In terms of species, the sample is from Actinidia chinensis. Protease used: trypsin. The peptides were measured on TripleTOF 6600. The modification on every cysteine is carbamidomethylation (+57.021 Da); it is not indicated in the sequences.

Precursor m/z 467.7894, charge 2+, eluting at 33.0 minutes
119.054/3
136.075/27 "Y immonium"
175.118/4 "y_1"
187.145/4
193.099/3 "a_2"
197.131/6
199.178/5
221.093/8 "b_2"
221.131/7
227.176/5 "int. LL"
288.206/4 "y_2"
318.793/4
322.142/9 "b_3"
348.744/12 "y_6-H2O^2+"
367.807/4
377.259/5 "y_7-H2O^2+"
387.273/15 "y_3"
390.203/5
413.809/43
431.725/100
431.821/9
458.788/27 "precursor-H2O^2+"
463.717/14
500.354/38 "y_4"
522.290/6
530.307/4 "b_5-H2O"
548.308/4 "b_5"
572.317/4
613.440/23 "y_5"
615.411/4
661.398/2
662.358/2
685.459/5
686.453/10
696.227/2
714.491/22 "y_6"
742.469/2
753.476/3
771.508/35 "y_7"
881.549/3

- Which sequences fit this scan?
  YGTLLVIR
Certainty: 99%

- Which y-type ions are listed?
  y1, y2, y3, y4, y5, y6 and y7.